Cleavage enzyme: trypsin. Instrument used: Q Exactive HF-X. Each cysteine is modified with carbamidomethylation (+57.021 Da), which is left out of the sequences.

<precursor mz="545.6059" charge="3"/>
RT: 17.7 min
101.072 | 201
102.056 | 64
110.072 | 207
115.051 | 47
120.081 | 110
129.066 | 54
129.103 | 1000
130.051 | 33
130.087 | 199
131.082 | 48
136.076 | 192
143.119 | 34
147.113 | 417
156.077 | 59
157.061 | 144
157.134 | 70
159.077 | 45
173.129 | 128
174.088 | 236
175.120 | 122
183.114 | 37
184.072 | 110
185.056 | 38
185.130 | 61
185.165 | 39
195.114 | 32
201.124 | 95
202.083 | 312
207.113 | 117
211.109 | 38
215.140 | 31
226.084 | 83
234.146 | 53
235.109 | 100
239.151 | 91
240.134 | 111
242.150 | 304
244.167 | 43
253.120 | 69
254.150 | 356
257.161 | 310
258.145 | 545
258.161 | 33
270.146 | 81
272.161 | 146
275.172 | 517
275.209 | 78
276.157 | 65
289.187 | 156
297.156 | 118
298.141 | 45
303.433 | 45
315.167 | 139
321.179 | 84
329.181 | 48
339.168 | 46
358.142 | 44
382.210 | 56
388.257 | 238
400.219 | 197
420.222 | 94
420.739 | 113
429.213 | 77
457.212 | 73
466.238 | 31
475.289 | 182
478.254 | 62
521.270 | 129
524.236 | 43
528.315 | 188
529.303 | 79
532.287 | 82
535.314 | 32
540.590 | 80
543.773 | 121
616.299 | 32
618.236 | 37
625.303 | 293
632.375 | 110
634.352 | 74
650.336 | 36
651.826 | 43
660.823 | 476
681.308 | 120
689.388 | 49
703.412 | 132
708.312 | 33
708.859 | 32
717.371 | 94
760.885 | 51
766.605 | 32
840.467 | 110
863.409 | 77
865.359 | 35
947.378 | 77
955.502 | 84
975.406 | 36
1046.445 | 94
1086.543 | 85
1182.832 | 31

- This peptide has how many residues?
  Residue count: 15.

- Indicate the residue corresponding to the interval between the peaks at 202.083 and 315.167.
  The match is leucine or isoleucine (L/I): gap 113.084, residue mass 113.084.

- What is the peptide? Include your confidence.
  NSIAYMDHASGNVKK (confident)

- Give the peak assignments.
  129.103  y1-H2O
660.823  y12++
147.113  y1
254.150  int(SIA-H2O)
202.083  b2
625.303  y11++
174.088  a2
110.072  imm(H)
130.087  y1-NH3
136.076  imm(Y)
528.315  y5-NH3
272.161  int(SIA)
315.167  b3
703.412  y7
543.773  y10++
297.156  b3-H2O
420.739  y8++
632.375  y6
840.467  y8
184.072  b2-H2O
717.371  y13++
1086.543  y10
955.502  y9
275.209  y2
478.254  y9++
760.885  y14++
298.141  b3-NH3
651.826  y12-H2O++
185.056  b2-NH3
708.859  y13-NH3++
616.299  y11-H2O++

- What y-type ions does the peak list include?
  y1, y2, y6, y7, y8, y9, y10, y11, y12, y13 and y14.

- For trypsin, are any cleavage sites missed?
  Count: 1. Location: after K14.